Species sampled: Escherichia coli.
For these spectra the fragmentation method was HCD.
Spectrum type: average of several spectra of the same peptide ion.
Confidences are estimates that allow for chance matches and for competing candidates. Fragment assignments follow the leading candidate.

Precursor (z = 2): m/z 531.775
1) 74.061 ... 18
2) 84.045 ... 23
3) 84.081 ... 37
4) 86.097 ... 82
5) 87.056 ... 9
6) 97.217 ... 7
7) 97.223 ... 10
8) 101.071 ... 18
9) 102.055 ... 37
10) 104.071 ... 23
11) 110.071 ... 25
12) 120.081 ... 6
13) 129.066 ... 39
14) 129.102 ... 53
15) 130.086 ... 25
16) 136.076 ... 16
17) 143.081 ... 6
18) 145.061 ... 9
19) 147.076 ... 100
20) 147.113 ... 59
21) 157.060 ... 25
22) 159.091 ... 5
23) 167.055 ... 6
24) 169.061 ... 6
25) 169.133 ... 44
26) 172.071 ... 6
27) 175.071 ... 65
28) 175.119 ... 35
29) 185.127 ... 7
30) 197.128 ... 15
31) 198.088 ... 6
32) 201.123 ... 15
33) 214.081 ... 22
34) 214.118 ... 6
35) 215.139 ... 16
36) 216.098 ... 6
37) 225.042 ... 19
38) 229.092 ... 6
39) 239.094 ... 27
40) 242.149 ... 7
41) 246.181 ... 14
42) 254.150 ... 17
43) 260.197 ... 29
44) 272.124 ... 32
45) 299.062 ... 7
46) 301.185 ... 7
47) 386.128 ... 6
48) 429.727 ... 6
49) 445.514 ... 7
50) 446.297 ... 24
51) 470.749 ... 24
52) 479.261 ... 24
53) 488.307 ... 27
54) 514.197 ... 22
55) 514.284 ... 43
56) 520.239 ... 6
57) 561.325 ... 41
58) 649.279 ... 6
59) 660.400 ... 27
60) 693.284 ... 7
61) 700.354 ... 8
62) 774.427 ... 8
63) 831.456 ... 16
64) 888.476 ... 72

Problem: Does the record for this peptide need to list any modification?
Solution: No modification to report.

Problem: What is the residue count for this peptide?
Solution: It has 11 residues.

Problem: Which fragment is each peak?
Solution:
y(1) +K 147.113
y(2) +V 246.181
y(4) +SL 446.297
y(5) +D 561.325
y(8) +GNV 831.456
y(9) +G 888.476
b(2) +SS 175.071
y(1)-H2O 129.102
y(1)-NH3 130.086
b(2)-H2O 157.060
b(3)-H2O 214.081
b(5)-NH3 386.128
a(2) 147.076
SG internal 145.061
GN internal 172.071
SL internal 201.123
NV internal 214.118
GGN internal 229.092
imm K-NH3 84.081
imm L/I 86.097
imm N 87.056

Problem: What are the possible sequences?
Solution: SSGGNVDSLVK (prob. 99%)

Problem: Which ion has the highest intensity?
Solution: The peak at m/z 147.076 is assigned to a(2), which represents the first 2 residues (SS), charge 1+, minus CO.

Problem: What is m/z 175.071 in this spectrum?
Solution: That's b(2) at m/z 175.071, in other words the first 2 residues (SS), charge 1+.

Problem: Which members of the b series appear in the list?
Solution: b2.

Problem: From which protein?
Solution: Low affinity tryptophan permease (tnaB, P23173), residues 262 to 272.